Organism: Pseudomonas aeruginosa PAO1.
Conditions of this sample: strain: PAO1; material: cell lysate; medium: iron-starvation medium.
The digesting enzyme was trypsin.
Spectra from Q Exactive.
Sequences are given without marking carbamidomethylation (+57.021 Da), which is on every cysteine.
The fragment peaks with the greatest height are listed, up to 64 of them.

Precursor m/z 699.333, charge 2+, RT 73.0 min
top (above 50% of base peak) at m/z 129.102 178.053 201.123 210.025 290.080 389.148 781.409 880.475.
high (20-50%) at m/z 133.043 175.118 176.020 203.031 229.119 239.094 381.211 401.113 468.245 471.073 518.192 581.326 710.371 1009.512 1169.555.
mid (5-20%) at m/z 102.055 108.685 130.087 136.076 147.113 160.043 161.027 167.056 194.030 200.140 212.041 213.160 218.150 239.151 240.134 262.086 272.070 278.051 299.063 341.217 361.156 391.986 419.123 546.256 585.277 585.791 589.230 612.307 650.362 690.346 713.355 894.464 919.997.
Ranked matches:
* VECEVAEISYAK: 0.99
Modified residues: only the fixed ones; Elemental formula: C60H96N14O22S; Monoisotopic mass: 1396.6544 Da; Share of listed intensity explained: 65%; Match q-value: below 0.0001; Protein's organism: Pseudomonas aeruginosa; Neutral mass: 1396.651 Da
Peak annotations: 147.113 (y1) | 218.150 (y2) | 381.211 (y3) | 468.245 (y4) | 581.326 (y5) | 710.371 (y6) | 781.409 (y7) | 880.475 (y8) | 1009.512 (y9) | 1169.555 (y10) | 585.277 (y10²⁺) | 229.119 (b2) | 389.148 (b3) | 518.192 (b4) | 129.102 (y1-H2O) | 130.087 (y1-NH3) | 200.140 (y2-H2O) | 201.123 (a2) | 361.156 (a3) | 262.086 (int EC-CO) | 272.070 (int EC-H2O) | 290.080 (int EC) | 401.113 (int ECE-H2O) | 419.123 (int ECE) | 102.055 (imm E) | 133.043 (imm C(cam)) | 136.076 (imm Y)